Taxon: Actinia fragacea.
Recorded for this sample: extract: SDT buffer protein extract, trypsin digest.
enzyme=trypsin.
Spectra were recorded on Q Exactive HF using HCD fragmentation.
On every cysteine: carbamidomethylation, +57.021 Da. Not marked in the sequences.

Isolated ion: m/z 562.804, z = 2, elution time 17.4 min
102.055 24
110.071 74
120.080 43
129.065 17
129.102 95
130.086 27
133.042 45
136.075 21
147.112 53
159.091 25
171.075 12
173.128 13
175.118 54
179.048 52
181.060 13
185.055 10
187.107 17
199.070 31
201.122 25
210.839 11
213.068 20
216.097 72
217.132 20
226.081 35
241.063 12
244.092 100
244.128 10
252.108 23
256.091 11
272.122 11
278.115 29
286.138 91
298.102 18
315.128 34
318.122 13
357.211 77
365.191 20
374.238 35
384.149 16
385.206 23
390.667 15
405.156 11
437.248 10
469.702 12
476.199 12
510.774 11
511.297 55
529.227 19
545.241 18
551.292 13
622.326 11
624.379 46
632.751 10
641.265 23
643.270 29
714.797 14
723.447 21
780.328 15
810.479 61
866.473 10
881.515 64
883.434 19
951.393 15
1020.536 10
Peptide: NEASVLHNLK [0.50] or NEASVIHNLK [0.50]
The I/L forms fit the peaks equally well.
Measured neutral mass: 1123.593 Da
Explained peaks, taking the likeliest candidate: 102.055 is Imm-E; 110.071 is Imm-H; 129.102 is y1-18; 130.086 is y1-17; 147.112 is y1; 187.107 is internal SV; 216.097 is a2; 226.081 is b2-18; 244.092 is b2; 252.108 is internal HN; 298.102 is b3-17; 315.128 is b3; 357.211 is y3-17; 365.191 is internal LHN; 374.238 is y3; 384.149 is b4-18; 437.248 is internal SVLH; 511.297 is y4; 624.379 is y5; 723.447 is y6; 810.479 is y7; 881.515 is y8